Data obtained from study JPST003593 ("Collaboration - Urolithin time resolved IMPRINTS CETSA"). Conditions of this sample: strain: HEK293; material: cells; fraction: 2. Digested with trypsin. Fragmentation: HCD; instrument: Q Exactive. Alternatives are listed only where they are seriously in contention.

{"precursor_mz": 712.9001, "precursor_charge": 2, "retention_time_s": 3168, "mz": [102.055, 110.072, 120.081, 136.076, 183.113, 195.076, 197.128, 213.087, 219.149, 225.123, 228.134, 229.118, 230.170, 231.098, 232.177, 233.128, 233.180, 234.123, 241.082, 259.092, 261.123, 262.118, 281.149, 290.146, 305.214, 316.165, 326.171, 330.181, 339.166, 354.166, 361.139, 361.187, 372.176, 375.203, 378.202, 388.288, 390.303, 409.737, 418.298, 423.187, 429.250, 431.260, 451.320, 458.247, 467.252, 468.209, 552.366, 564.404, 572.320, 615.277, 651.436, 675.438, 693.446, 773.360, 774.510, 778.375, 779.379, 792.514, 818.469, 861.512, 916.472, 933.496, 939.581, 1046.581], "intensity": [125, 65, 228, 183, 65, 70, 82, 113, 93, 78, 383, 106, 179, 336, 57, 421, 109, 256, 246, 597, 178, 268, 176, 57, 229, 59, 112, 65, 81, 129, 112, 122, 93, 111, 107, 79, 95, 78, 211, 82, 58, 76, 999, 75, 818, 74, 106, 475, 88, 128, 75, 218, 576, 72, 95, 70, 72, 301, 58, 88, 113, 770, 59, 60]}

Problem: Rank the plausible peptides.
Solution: EEINFVEIK[TMTpro]
Estimated probability: 0.99

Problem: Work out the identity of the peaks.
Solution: a1 at 102.055; immonium F at 120.081; a2 at 231.098; b2-H2O at 241.082; b2 at 259.092; cleaved tag at 305.214; b3-H2O at 354.166; int NFV at 361.187; b3 at 372.176; int INF at 375.203; y1 at 451.320; b4-H2O at 468.209; y2 at 564.404; b5-H2O at 615.277; y3-H2O at 675.438; y3 at 693.446; y4-H2O at 774.510; y4 at 792.514; y5 at 939.581

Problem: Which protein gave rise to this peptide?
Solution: Proline-rich protein PRCC (PRCC, Q92733), residues 406 to 414.

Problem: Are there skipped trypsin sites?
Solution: No site was missed.

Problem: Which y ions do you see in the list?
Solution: y1, y2, y3, y4 and y5.